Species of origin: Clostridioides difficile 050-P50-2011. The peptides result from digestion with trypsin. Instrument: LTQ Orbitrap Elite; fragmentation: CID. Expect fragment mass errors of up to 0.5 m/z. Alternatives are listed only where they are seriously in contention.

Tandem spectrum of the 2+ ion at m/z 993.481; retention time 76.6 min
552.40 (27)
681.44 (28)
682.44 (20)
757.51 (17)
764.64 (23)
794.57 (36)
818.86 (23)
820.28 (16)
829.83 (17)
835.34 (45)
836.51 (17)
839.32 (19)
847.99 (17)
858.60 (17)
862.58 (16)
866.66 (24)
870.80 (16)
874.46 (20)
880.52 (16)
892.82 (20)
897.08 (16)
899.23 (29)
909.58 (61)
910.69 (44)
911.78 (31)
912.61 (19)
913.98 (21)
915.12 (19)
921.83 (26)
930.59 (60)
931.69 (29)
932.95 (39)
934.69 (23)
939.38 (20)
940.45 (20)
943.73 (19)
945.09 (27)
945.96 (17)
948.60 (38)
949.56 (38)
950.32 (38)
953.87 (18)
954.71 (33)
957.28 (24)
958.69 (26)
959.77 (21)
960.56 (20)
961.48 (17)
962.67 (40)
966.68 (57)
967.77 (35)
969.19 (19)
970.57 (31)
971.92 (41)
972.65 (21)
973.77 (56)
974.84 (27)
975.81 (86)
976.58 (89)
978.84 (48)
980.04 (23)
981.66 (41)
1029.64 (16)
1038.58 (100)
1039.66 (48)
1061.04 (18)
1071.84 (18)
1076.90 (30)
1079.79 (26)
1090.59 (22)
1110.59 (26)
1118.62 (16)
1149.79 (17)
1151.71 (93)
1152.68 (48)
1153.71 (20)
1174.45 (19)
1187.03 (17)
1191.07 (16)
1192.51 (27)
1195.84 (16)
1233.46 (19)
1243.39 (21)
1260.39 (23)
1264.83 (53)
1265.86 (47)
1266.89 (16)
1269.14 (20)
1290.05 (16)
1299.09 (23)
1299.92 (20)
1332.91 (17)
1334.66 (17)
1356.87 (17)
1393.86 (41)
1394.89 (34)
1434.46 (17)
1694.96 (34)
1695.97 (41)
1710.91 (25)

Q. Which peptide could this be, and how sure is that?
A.
  YQTAEELIEDIEYIEK (confident)

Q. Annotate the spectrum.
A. 1038.58 is y8; 1151.71 is y9; 909.58 is y7; 930.59 is b8-H2O; 1264.83 is y10; 1152.68 is y9 M+1; 1039.66 is y8 M+1; 1265.86 is y10 M+1; 910.69 is y7 M+1; 1393.86 is y11; 1695.97 is y14 M+1; 948.60 is b8; 794.57 is y6; 1394.89 is y11 M+1; 1694.96 is y14; 931.69 is b8-H2O M+1; 681.44 is y5; 552.40 is y4; 1710.91 is b14; 847.99 is y14++